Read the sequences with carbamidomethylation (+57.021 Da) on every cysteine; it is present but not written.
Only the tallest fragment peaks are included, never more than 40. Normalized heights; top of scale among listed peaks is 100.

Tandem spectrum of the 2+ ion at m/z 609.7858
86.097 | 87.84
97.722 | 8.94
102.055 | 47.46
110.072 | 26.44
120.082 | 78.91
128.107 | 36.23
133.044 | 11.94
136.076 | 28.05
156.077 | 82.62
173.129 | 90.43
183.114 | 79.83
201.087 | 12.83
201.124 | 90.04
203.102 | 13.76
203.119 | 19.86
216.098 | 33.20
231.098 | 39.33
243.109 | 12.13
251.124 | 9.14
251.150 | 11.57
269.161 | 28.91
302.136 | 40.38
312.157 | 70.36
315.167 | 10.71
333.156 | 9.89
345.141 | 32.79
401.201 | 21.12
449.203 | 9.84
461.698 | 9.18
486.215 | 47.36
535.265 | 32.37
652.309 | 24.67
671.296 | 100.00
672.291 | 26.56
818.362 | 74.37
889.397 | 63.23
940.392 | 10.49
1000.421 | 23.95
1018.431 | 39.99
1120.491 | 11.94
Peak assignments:
mz,ion
86.097,L/I immonium
102.055,E immonium
110.072,H immonium
120.082,F immonium
133.044,C(cam) immonium
156.077,y1
173.129,a2
183.114,b2-H2O
201.087,int. EA
201.124,b2
203.102,int. TE-CO
231.098,int. TE
243.109,int. GQG
251.150,y2-H2O
269.161,y2
302.136,int. TEA
312.157,b3-H2O
333.156,int. FGQ
401.201,b4
449.203,int. TEAF
486.215,y4
671.296,y6
818.362,y7
889.397,y8
Shortlist: {"VTEAFGQGCLH": "99%"}
PTMs: only the fixed ones; Formula: C52H79N15O17S; Theoretical neutral mass: 1217.5499 Da; Error: +5.9 ppm; Backbone bonds with an ion: 7 of 10; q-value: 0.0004; Residues whose order the peaks leave open: V1-T2, G6-Q7, G8-C9

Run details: The biological material was derived from Nematostella vectensis. The digesting enzyme was trypsin. Run on Q Exactive, fragmented with HCD.